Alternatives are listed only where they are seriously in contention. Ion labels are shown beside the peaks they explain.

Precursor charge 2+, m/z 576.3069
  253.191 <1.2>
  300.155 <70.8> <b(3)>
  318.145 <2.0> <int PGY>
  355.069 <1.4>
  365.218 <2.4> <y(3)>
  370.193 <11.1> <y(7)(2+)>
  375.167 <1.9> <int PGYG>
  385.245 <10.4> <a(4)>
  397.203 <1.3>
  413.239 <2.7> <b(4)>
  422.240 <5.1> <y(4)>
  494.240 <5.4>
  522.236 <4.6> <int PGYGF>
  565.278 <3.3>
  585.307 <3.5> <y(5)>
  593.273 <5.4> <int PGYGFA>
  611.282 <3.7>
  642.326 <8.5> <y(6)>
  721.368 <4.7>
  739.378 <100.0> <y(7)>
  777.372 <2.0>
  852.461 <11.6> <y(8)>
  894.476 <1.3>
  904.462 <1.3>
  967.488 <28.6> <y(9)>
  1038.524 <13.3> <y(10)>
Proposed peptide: LADLPGYGFAK
Estimated confidence: almost certain, 99%
Modified residues: none
Chemical formula: C55H82N12O15
Calculated mass: 1150.6023 Da
Matched intensity: 92%
Bonds covered: 8 of 10
From protein: Probable GTP-binding protein EngB (engB, Q1D7Z0)
Protein positions: 81-91
Protein's organism: Myxococcus xanthus

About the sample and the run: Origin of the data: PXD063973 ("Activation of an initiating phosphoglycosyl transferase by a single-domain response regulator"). The sample was taken from Myxococcus xanthus DK 1622. The study asks how the phosphorylated single-domain response regulator EpsW activates exopolysaccharide biosynthesis in Myxococcus xanthus. It compares whole-cell proteomes of an epsW deletion mutant and wild type, and uses MiniTurbo proximity labelling (mTurbo-EpsW versus an sfGFP-mTurbo control) in wild type, difE and difD difG mutant backgrounds to find EpsW interaction partners. The sample: strain: DK1622 background; material: cells. Protease for the digest: trypsin. Acquisition details: instrument Orbitrap Exploris 480, fragmentation HCD.